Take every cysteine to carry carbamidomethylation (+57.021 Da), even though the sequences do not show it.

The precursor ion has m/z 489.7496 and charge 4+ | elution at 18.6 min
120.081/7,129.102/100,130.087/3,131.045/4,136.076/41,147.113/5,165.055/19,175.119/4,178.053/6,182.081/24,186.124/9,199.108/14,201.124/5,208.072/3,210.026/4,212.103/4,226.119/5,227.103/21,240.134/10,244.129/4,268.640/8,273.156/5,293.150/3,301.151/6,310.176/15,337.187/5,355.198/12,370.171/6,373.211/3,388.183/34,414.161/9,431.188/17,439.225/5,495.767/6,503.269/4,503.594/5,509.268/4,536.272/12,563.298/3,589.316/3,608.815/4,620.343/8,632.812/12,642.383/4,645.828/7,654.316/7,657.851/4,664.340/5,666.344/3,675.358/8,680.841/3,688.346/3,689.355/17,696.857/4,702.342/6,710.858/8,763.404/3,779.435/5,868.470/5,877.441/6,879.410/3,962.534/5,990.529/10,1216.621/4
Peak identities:
* 136.076 = Y immonium
* 182.081 = y1
* 689.355 = y6-NH3
* 431.188 = b4
* 310.176 = y2
* 536.272 = y4
* 355.198 = int. PEK
* 414.161 = b4-NH3
* 710.858 = b13²⁺
* 268.640 = y4²⁺
* 120.081 = F immonium
* 654.316 = b12²⁺
* 301.151 = int. GKD
* 702.342 = b13-NH3²⁺
* 337.187 = int. PEK-H2O
* 226.119 = int. PAG
* 657.851 = y11²⁺
* 509.268 = y13³⁺
* 131.045 = b1
* 293.150 = y2-NH3
* 589.316 = y10²⁺
* 763.404 = y13²⁺
Peptide matches:
  [+43.0058]-SGKDPNHFRPAGLPEKY	0.75

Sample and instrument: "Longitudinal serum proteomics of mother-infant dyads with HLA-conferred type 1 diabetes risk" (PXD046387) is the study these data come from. Sample from Homo sapiens. Conditions of this sample: material: serum; clinical group: HLA-conferred type 1 diabetes risk; time: time of delivery. The proteins had been digested by trypsin. Run on Q Exactive HF, fragmented with HCD.